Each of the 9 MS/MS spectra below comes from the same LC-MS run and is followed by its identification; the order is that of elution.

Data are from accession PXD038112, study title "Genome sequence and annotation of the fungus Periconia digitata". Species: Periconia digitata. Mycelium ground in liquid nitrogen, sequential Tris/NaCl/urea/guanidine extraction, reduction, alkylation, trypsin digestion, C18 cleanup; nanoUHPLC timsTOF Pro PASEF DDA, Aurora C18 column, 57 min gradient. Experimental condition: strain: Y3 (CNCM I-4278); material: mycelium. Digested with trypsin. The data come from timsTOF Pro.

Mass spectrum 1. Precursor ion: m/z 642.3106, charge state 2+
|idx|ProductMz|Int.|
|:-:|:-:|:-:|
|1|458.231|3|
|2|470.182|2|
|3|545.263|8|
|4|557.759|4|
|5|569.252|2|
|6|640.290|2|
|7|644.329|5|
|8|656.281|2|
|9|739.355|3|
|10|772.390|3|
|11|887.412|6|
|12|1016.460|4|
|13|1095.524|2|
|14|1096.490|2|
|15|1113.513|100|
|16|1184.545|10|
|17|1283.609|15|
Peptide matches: {"VAPEDQVSPADR": "almost certain"}
Precursor mass error: -6.8 ppm
Source protein: Mitochondrial glyco protein (PDIGIT_LOCUS12127, A0A9W4XSG3)
Organism: Periconia digitata
Peak labels: 458.23 y4, 545.26 y5, 644.33 y6, 772.39 y7, 887.41 y8, 1016.46 y9, 1113.51 y10, 1184.55 y11, 640.29 b6, 739.36 b7, 1096.49 y10-17, 1283.61 p, 470.18 internal PEDQ, 569.25 internal PEDQV, 656.28 internal PEDQVS

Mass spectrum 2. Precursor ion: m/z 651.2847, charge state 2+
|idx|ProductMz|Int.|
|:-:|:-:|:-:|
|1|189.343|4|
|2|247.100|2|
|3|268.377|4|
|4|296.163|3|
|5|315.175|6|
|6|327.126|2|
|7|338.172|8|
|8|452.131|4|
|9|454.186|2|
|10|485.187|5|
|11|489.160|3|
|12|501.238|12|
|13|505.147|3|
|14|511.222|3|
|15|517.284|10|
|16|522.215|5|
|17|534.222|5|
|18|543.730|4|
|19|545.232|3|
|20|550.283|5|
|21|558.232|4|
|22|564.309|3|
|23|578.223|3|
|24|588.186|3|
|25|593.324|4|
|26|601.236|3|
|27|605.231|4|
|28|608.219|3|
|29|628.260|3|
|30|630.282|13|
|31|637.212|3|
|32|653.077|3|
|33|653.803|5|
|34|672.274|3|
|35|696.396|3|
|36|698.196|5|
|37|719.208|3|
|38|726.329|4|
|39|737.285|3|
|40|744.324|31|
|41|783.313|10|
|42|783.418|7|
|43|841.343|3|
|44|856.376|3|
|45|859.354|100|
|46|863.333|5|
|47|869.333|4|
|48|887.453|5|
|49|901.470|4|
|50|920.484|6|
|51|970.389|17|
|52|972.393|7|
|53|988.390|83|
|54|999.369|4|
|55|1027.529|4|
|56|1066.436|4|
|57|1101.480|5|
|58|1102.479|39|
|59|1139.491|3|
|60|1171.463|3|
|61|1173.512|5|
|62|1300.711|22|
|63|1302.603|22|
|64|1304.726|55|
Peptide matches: {"EAIEDNEYYR": "almost certain"}
Precursor mass error: -1.8 ppm
Source protein: BZIP domain-containing protein (PDIGIT_LOCUS9233, A0A9W4XSP5)
Organism: Periconia digitata
Peak labels: 501.24 y3, 630.28 y4, 744.32 y5, 859.35 y6, 988.39 y7, 1101.48 y8, 558.23 b5, 672.27 b6, 726.33 y5-18, 841.34 y6-18, 970.39 y7-18, 296.16 b3-18, 783.31 b7-18

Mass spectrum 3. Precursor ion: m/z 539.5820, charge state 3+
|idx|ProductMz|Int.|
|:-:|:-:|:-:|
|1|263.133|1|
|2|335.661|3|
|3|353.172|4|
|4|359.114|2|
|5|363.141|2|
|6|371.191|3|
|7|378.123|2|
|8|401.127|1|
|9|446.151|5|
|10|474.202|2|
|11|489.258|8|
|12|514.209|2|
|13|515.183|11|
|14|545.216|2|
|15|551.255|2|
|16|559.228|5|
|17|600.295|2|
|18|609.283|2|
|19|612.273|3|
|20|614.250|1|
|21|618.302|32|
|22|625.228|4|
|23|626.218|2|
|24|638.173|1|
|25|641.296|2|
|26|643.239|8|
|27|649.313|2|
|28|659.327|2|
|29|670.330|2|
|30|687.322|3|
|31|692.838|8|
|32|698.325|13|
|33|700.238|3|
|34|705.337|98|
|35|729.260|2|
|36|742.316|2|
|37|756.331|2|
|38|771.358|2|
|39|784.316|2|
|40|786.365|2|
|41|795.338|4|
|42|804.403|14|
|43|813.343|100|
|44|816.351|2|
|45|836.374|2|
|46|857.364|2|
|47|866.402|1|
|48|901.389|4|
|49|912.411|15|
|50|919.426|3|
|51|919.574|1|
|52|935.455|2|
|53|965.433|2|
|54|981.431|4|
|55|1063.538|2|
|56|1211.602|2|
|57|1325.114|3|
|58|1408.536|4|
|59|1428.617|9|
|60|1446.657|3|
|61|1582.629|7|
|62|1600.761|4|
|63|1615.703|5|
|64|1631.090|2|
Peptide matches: {"GLQHDFDVSEDNIK": "almost certain"}
Precursor mass error: -14.6 ppm
Source protein: AAA+ ATPase domain-containing protein (PDIGIT_LOCUS14798, A0A9W4XRI9)
Organism: Periconia digitata
Peak labels: 489.26 y4, 618.30 y5, 705.34 y6, 353.17 y6^2, 804.40 y7, 919.43 y8, 1446.66 y12, 551.26 b5, 698.33 b6, 813.34 b7, 912.41 b8, 600.30 y5-18, 687.32 y6-18, 1428.62 y12-18, 771.36 y13-18^2, 795.34 b7-18, 981.43 b9-18, 670.33 a6, 359.11 internal EDN, 446.15 internal SEDN, 515.18 internal HDFD

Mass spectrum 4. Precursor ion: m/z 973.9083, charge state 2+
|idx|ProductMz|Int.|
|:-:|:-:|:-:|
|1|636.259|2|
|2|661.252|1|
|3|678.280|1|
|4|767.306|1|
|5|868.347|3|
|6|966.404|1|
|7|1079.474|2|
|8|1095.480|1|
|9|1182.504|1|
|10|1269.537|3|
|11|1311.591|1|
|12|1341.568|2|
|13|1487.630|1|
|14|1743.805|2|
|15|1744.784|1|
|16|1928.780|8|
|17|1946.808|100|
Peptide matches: {"NGGGSSFASSNITMEEAC[Carbamidomethyl]K": "highly likely"}
Precursor mass error: -6.4 ppm
Source protein: Mitochondrial import inner membrane translocase subunit TIM16 (PDIGIT_LOCUS13828, A0A9W4URR3)
Organism: Periconia digitata
Peak labels: 636.26 y5, 767.31 y6, 868.35 y7, 1095.48 y9, 1182.50 y10, 1269.54 y11, 1487.63 y13, 678.28 b8, 966.40 b11, 1079.47 b12, 661.25 b8-17, 1946.81 p

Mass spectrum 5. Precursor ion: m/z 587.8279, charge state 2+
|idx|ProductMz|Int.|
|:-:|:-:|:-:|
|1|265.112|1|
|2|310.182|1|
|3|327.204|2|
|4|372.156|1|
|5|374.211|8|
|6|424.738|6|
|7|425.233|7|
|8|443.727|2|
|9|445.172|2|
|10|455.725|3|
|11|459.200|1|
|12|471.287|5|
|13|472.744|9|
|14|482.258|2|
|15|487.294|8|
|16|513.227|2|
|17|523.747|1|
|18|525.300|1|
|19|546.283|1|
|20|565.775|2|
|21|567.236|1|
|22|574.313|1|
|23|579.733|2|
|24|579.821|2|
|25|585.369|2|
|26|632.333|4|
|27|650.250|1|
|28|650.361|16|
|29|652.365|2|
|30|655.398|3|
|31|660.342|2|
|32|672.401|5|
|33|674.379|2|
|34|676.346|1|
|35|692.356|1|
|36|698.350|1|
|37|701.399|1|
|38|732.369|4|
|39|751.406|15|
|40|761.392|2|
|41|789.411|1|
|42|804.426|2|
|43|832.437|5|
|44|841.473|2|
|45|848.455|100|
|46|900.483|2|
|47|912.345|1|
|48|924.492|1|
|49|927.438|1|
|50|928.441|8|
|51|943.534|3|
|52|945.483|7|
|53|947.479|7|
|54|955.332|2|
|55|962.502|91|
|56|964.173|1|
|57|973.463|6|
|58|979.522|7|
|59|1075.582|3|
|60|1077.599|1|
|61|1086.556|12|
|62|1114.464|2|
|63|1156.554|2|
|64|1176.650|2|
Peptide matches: {"VINPTYLAQR": "almost certain"}
Precursor mass error: -8.0 ppm
Source protein: NADH dehydrogenase [ubiquinone] 1 alpha subcomplex subunit 6 (PDIGIT_LOCUS7001, A0A9W4XJ82)
Organism: Periconia digitata
Peak labels: 374.21 y3, 487.29 y4, 650.36 y5, 751.41 y6, 848.46 y7, 424.74 y7^2, 962.50 y8, 1075.58 y9, 327.20 b3, 525.30 b5, 945.48 y8-17, 472.74 y8-18^2, 310.18 b3-17

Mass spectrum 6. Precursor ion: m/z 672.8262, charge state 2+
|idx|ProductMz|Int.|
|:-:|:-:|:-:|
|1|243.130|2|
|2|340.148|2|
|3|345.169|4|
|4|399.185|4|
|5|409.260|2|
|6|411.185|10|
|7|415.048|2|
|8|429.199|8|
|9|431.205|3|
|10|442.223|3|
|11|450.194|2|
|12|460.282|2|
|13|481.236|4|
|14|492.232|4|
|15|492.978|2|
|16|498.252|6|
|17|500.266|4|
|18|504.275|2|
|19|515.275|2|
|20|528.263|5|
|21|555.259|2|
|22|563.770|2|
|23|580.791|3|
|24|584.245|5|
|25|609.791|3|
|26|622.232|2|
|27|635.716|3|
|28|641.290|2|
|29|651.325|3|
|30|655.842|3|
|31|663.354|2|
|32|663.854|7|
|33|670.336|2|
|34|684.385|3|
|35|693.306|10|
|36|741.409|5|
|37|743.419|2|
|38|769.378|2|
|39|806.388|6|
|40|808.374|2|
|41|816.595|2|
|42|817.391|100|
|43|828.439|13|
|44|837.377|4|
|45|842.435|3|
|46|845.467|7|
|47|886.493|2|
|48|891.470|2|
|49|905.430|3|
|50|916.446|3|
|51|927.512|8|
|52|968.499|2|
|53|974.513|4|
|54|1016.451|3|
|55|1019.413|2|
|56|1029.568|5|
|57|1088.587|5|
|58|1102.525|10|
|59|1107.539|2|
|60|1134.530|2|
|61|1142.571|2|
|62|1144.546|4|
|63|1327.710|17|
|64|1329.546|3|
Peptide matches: {"ELDAVPEVEESK": "highly likely"}
Precursor mass error: -5.8 ppm
Source protein: CAF1B/HIR1 beta-propeller domain-containing protein (PDIGIT_LOCUS10034, A0A9W4UMG0)
Organism: Periconia digitata
Peak labels: 492.23 y4, 817.39 y7, 916.45 y8, 1102.53 y10, 243.13 b2, 429.20 b4, 528.26 b5, 340.15 b3-18, 411.19 b4-18, 500.27 a5

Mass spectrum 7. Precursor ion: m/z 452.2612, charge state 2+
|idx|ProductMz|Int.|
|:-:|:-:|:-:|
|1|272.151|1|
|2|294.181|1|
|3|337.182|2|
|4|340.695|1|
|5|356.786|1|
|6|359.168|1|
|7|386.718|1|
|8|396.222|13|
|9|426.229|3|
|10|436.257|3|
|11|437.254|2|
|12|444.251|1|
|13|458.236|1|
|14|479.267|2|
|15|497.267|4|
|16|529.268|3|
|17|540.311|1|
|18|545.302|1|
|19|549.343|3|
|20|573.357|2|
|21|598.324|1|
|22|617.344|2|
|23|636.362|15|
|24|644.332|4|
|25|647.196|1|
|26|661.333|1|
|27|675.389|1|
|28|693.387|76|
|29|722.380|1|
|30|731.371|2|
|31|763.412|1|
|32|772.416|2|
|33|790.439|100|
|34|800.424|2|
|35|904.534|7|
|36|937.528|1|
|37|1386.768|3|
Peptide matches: {"LPGSIAAFK": "almost certain"}
Precursor mass error: -16.3 ppm
Source protein: Serine hydroxymethyltransferase (PDIGIT_LOCUS7655, A0A9W4XJU3)
Organism: Periconia digitata
Peak labels: 294.18 y2, 436.26 y4, 549.34 y5, 636.36 y6, 693.39 y7, 790.44 y8, 675.39 y7-18, 386.72 y8-18^2, 337.18 b4-18, 497.27 internal PGSIAA

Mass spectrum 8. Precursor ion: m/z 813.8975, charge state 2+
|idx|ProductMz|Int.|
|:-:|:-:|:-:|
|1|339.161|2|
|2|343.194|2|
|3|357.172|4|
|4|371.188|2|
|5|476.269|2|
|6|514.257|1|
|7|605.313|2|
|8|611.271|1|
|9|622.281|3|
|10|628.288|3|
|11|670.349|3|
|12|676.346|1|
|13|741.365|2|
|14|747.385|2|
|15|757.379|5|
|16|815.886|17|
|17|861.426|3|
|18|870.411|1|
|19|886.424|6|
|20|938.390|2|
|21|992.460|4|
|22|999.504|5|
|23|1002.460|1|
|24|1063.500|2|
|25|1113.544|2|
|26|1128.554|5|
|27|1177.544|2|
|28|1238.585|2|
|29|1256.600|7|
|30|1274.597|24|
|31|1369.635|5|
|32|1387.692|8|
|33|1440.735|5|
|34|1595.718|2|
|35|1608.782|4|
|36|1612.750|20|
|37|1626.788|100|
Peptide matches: {"ADAIQELESGVETHK": "almost certain"}
Precursor mass error: -5.7 ppm
Source protein: General negative regulator of transcription subunit (PDIGIT_LOCUS15623, A0A9W4UWW3)
Organism: Periconia digitata
Peak labels: 514.26 y4, 670.35 y6, 757.38 y7, 886.42 y8, 999.50 y9, 1128.55 y10, 1256.60 y11, 1440.74 y13, 371.19 b4, 628.29 b6, 741.37 b7, 870.41 b8, 1113.54 b11, 1238.59 y11-18, 676.35 y12-18^2, 611.27 b6-17, 343.19 a4, 1626.79 p

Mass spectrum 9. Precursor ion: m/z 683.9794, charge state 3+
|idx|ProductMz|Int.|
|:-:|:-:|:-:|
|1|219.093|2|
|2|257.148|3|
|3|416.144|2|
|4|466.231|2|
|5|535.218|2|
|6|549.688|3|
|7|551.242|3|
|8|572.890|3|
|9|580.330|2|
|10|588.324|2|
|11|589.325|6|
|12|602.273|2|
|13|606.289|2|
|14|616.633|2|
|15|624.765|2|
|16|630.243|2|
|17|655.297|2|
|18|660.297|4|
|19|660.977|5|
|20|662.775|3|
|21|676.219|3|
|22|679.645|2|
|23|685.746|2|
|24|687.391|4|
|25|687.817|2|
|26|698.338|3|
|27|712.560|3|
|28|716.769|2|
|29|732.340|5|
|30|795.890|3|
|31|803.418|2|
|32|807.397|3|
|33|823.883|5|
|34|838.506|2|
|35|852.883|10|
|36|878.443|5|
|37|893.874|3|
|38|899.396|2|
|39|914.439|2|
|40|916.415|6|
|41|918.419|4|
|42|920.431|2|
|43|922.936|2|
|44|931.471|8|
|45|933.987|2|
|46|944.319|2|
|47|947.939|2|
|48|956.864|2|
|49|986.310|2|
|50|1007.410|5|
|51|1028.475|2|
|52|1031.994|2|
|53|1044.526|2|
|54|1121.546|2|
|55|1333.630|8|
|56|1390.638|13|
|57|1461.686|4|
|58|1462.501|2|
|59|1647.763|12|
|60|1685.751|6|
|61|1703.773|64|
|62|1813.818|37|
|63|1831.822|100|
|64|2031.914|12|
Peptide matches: {"AFQGGQAGC[Carbamidomethyl]ELEDVLYHR": "almost certain"}
Precursor mass error: -10.3 ppm
Source protein: Uncharacterized protein (PDIGIT_LOCUS4791, A0A9W4XHE7)
Organism: Periconia digitata
Peak labels: 588.32 y4, 687.39 y5, 931.47 y7, 466.23 y7^2, 1333.63 y10, 1390.64 y11, 1461.69 y12, 823.88 y14^2, 1703.77 y15, 1831.82 y16, 916.42 y16^2, 660.30 b7, 914.44 y7-17, 1685.75 y15-18, 1813.82 y16-18